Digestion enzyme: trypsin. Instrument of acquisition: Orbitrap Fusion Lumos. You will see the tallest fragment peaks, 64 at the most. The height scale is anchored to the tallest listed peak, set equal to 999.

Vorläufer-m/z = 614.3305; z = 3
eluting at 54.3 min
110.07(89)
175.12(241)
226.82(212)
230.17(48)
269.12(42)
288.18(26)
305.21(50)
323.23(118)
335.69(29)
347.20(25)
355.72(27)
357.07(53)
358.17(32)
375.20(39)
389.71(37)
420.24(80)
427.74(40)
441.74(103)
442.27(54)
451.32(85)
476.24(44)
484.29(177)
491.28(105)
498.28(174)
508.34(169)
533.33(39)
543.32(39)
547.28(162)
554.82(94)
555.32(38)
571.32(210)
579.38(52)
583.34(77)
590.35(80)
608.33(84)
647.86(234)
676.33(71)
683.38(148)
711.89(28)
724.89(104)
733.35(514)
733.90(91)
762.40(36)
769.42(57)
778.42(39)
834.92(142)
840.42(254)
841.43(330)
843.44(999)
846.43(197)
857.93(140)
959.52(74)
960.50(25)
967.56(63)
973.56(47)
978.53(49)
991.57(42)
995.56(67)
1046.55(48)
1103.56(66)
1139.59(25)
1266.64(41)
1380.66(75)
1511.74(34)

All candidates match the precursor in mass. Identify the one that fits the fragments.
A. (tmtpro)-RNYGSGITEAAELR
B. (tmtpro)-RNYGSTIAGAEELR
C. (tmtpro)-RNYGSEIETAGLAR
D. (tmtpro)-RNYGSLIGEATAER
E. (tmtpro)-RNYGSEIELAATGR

(D)

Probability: 99%
Fragment annotation: 175.12 -> y(1) | 288.18 -> b(2)²⁺ | 305.21 -> intact tag | 358.17 -> y(3)-NH3 | 375.20 -> y(3) | 389.71 -> b(4)-NH3²⁺ | 441.74 -> b(5)²⁺ | 476.24 -> y(4) | 498.28 -> b(6)²⁺ | 547.28 -> y(5) | 554.82 -> b(7)²⁺ | 583.34 -> b(8)²⁺ | 608.33 -> p-H2O³⁺ | 647.86 -> b(9)²⁺ | 676.33 -> y(6) | 683.38 -> b(10)²⁺ | 724.89 -> b(11)-H2O²⁺ | 733.35 -> y(7) | 733.90 -> b(11)²⁺ | 769.42 -> b(12)²⁺ | 778.42 -> b(4)-NH3 | 846.43 -> y(8) | 959.52 -> y(9) | 967.56 -> a(6) | 978.53 -> b(6)-NH3 | 995.56 -> b(6) | 1046.55 -> y(10) | 1103.56 -> y(11) | 1266.64 -> y(12) | 1380.66 -> y(13)